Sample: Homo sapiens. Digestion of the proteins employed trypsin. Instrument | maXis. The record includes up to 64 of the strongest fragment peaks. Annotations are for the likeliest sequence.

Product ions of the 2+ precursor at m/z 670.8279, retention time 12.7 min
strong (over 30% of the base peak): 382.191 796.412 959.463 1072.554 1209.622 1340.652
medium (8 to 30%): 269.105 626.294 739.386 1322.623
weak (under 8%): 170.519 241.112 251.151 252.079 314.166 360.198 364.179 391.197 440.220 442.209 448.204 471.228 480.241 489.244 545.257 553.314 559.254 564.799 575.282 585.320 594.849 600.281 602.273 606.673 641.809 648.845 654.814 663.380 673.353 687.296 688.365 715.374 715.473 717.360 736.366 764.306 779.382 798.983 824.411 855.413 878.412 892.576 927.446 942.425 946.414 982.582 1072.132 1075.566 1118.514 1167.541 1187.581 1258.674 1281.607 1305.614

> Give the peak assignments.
{"y3": 360.20, "y4": 489.24, "y5": 626.29, "y6": 739.39, "y7": 796.41, "y8": 959.46, "y8^2": 480.24, "y9": 1072.55, "y10": 1209.62, "b2": 269.11, "b3": 382.19, "b4": 545.26, "b5": 602.27, "y4-18": 471.23, "y7-17": 779.38, "y8-17": 942.43, "b3-18": 364.18, "a2": 241.11, "p": 1340.65, "int. HL": 251.15}

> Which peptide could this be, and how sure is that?
MHLYGLHEGQR
Confidence: 99%
Also possible: none